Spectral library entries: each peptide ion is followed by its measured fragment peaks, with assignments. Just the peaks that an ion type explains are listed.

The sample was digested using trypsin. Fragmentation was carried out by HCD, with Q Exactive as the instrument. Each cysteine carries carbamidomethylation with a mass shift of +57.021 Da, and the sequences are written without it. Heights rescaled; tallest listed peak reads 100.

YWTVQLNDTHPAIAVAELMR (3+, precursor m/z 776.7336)
173.129(8%) [TV-CO internal]  175.119(14%) [y1]  201.124(5%) [TV internal]  228.135(8%) [VQ internal]  239.114(8%) [TH internal]
242.149(6%) [QL internal]  322.156(60%) [a2]  329.182(16%) [TVQ internal]  350.150(55%) [b2]  433.187(23%) [b3-H2O]
451.199(19%) [b3]  532.257(14%) [b4-H2O]  548.289(7%) [y4]  550.267(12%) [b4]  604.339(6%) [y11^2]
619.322(10%) [y5]  654.861(10%) [y12^2]  718.392(8%) [y6]  769.394(23%) [y14^2]  789.431(19%) [y7]
825.935(34%) [y15^2]  880.961(15%) [y16-H2O^2]  881.454(50%) [y16-NH3^2]  889.965(38%) [y16^2]  902.516(9%) [y8]
939.500(35%) [y17^2]  973.553(6%) [y9]  981.022(9%) [y18-H2O^2]  981.513(16%) [y18-NH3^2]  990.023(100%) [y18^2]
1070.603(91%) [y10]  1083.064(5%) [y19^2]  1207.662(12%) [y11]  1308.711(9%) [y12]  1537.777(7%) [y14]
Match confidence: 0.99

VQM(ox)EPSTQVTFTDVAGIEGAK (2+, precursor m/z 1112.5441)
211.108(6%) [b2-NH3]  228.134(35%) [b2]  249.091(5%) [M(ox)E-CO internal]  259.075(8%) [M(ox)E-H2O internal]  275.171(15%) [y3]
277.085(34%) [M(ox)E internal]  311.171(4%) [b3-CH4SO]  374.139(3%) [M(ox)EP internal]  375.170(29%) [b3]  386.206(4%) [y4-H2O]
387.134(3%) [QM(ox)E-H2O internal]  404.215(26%) [y4]  405.142(9%) [QM(ox)E internal]  414.198(8%) [PSTQ internal]  440.215(7%) [b4-CH4SO]
476.217(8%) [a4]  486.202(3%) [b4-H2O]  487.188(3%) [b4-NH3]  504.213(43%) [b4]  513.266(11%) [PSTQV internal]
517.300(4%) [y5]  574.320(26%) [y6]  601.262(3%) [b5]  614.318(4%) [PSTQVT internal]  624.300(3%) [b6-CH4SO]
645.358(27%) [y7]  688.293(3%) [b6]  725.344(5%) [b7-CH4SO]  744.426(16%) [y8]  771.334(5%) [b7-H2O]
789.343(10%) [b7]  851.932(3%) [y17-H2O^2]  852.437(5%) [y17-NH3^2]  853.402(3%) [b8-CH4SO]  859.453(15%) [y9]
860.942(34%) [y17^2]  899.391(4%) [b8-H2O]  900.371(5%) [b8-NH3]  917.402(12%) [b8]  925.463(3%) [y18^2]
952.473(3%) [b9-CH4SO]  960.501(26%) [y10]  989.973(3%) [y19-H2O^2]  998.461(4%) [b9-H2O]  998.981(8%) [y19^2]
999.474(11%) [y19^2 isotope]  1016.473(16%) [b9]  1054.004(5%) [y20-H2O^2]  1063.018(5%) [y20^2]  1080.544(9%) [p-CH4SO^2]
1103.538(5%) [p-H2O^2]  1104.031(10%) [p-NH3^2]  1107.570(25%) [y11]  1117.517(4%) [b10]  1208.616(66%) [y12]
1264.583(3%) [b11]  1307.684(35%) [y13]  1418.716(8%) [y14-NH3]  1435.743(18%) [y14]  1536.792(14%) [y15]
1623.827(9%) [y16]  1702.866(5%) [y17-H2O]  1703.867(6%) [y17-H2O isotope]  1720.878(100%) [y17]  1849.920(14%) [y18]
Match confidence: 0.99

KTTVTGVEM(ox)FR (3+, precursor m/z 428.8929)
102.055(15%) [imm. E]  120.081(5%) [imm. F]  157.097(7%) [b3-H2O^2]  175.119(22%) [y1]  230.149(7%) [b2]
257.155(10%) [b5-H2O^2]  258.145(3%) [VTG internal]  285.666(6%) [b6-H2O^2]  290.631(6%) [y4-H2O^2]  299.637(5%) [y4^2]
305.160(5%) [y2-NH3]  313.188(3%) [b3-H2O]  322.188(26%) [y2]  331.197(9%) [b3]  349.170(7%) [y5^2]
359.194(3%) [TVTG internal]  405.224(19%) [y3-CH4SO]  412.255(7%) [b4-H2O]  469.222(27%) [y3]  513.304(5%) [b5-H2O]
531.314(3%) [b5]  534.267(62%) [y4-CH4SO]  560.337(6%) [a6]  570.327(24%) [b6-H2O]  580.255(16%) [y4-H2O]
588.336(63%) [b6]  598.266(100%) [y4]  633.332(9%) [y5-CH4SO]  687.405(11%) [b7]  690.359(17%) [y6-CH4SO]
697.334(8%) [y5]  736.340(3%) [y6-H2O]  754.357(21%) [y6]
Match confidence: 0.99

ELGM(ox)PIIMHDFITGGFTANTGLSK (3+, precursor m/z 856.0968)
183.149(13%) [PI-CO internal]  205.064(12%) [GM(ox) internal]  211.144(11%) [PI internal]  215.139(62%) [a2]  216.098(9%) [NT internal]
225.123(31%) [b2-H2O]  233.166(8%) [FI-CO internal]  234.145(15%) [y2]  243.134(14%) [b2]  261.160(5%) [FI internal]
282.145(17%) [b3-H2O]  300.156(40%) [b3]  324.228(8%) [PII internal]  363.166(5%) [TGGF internal]  404.250(14%) [y4]
429.181(54%) [b4-H2O]  447.189(18%) [b4]  505.299(16%) [y5]  577.293(6%) [y12^2]  592.329(7%) [PIIMH internal]
619.343(24%) [y6]  639.318(11%) [b6-H2O]  650.807(4%) [b11^2]  690.379(36%) [y7]  707.354(20%) [b12^2]
752.403(5%) [b7-H2O]  770.416(8%) [b7]  791.427(54%) [y8]  833.416(13%) [y16^2]  898.934(7%) [y17^2]
938.495(20%) [y9]  955.481(12%) [y18^2]  995.516(34%) [y10]  1035.518(5%) [y11-NH3]  1051.543(13%) [y20-H2O^2]
1052.538(84%) [y11]  1060.548(85%) [y20^2]  1130.573(13%) [y22-CH4SO^2]  1153.585(100%) [y12]  1162.575(23%) [y22^2]
1266.670(18%) [y13]  1282.600(20%) [b11-H2O]  1300.616(8%) [b11]  1395.688(11%) [b12-H2O]  1528.766(14%) [y15]
1665.820(9%) [y16]  1796.869(5%) [y17]
Match confidence: 0.99